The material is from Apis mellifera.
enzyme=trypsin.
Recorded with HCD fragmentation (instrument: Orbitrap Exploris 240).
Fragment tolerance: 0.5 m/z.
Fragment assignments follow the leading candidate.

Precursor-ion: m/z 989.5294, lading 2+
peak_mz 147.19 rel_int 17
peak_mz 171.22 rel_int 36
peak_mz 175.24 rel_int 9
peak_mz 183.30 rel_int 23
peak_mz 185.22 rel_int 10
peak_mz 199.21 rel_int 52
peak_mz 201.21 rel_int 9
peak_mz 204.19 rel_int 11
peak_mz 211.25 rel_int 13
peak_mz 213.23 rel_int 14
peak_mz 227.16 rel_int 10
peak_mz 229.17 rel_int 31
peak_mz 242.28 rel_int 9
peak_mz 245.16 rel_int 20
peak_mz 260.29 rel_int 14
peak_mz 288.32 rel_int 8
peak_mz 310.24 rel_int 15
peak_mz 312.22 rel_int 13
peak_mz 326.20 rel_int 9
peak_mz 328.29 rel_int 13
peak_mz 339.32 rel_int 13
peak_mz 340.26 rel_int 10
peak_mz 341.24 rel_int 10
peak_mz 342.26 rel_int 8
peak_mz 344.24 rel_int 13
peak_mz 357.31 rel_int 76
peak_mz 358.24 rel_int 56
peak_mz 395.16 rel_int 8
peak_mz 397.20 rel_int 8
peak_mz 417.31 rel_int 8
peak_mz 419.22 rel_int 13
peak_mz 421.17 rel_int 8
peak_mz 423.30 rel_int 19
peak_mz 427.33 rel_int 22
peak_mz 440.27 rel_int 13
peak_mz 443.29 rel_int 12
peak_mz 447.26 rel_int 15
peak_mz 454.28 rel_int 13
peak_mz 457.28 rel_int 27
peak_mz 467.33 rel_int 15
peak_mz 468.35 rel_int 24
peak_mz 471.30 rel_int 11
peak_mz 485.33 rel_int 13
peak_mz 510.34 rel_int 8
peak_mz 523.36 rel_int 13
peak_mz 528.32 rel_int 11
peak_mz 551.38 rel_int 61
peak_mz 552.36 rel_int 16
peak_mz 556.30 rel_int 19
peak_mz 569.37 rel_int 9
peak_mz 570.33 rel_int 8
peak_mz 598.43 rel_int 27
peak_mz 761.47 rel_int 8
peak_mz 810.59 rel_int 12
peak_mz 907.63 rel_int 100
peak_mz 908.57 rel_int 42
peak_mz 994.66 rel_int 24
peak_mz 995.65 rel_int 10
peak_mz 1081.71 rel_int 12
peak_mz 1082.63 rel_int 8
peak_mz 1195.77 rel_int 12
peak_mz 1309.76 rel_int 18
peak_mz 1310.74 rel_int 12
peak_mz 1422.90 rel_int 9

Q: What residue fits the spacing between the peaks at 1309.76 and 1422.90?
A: The gap is 113.14, which matches leucine or isoleucine (L/I), residue mass 113.08.

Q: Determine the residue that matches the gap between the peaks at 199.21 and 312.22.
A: Measured gap 113.01 versus residue mass 113.08: a match to leucine or isoleucine (L/I).

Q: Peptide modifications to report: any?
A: None.

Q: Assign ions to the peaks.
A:
147.19,y1 +K
260.29,y2 +L
357.31,y3 +P
485.33,y4 +Q
598.43,y5 +L
810.59,y7 +PD
907.63,y8 +P
994.66,y9 +S
1081.71,y10 +S
1195.77,y11 +N
1309.76,y12 +N
1422.90,y13 +I
199.21,b2 +VV
312.22,b3 +L
427.33,b4 +D
556.30,b5 +E
242.28,y2-18
339.32,y3-18
467.33,y4-18
468.35,y4-17
171.22,a2
528.32,a5
908.57,y8 isotope
995.65,y9 isotope
1082.63,y10 isotope
1310.74,y12 isotope

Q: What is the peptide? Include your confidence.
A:
  VVLDEINNSSPPDLQPLK (confident, 99%)

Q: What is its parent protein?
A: Coatomer subunit epsilon (LOC107965192, A0A7M7IPN1), residues 70 to 87.